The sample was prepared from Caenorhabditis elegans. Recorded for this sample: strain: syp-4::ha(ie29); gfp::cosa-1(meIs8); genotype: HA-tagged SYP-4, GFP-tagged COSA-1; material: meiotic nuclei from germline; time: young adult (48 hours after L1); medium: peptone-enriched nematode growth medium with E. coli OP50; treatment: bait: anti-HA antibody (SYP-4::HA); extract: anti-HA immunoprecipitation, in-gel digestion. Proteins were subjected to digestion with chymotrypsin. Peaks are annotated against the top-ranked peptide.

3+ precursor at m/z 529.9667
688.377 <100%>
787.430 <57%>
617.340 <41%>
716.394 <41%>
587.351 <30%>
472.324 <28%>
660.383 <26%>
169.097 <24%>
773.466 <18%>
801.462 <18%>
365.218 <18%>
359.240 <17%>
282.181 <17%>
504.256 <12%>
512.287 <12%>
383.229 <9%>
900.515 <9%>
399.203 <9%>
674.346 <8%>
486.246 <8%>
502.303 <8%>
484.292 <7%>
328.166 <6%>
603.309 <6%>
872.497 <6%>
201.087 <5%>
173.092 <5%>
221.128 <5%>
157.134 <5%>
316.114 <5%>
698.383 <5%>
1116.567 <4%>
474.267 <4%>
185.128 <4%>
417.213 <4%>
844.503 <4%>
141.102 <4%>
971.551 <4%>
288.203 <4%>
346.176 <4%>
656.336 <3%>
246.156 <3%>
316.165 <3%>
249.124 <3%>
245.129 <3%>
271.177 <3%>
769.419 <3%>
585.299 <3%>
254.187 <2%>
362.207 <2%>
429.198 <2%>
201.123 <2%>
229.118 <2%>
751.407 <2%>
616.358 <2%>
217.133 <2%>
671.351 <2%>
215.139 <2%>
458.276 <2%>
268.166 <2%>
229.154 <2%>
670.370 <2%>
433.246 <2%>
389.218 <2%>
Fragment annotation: y2 +RL at 288.203, y3 +A at 359.240, y4 +I at 472.324, y5 +D at 587.351, y6 +E at 716.394, y7 +A at 787.430, y8 +I at 900.515, y9 +A at 971.551, b4 at 504.256, b5 +L at 617.340, b6 +A at 688.377, b7 +I at 801.462, b8 +A at 872.497, b10 +ED at 1116.567, y2-NH3 at 271.177, y6-H2O at 698.383, y7-H2O at 769.419, b4-H2O at 486.246, b6-H2O at 670.370, b6-NH3 at 671.351, a6 at 660.383, a7 at 773.466, a8 at 844.503, internal LA-CO at 157.134, internal AE-CO at 173.092, internal LA at 185.128, internal AE at 201.087, internal SL at 201.123, internal DI at 229.118, internal AED at 316.114, internal IAED at 429.198
Call: RYPSLAIAEDIARL
Match confidence: 0.99
Calculated mass: 1586.8780 Da
Matched intensity: 72%
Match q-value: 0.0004
From protein: Vitellogenin-6 (vit-6, P18948)
Protein positions: 454-467
Species: Caenorhabditis elegans
Specificity: one end was not made by the enzyme
Residues whose order the peaks leave open: R1-S4, R13-L14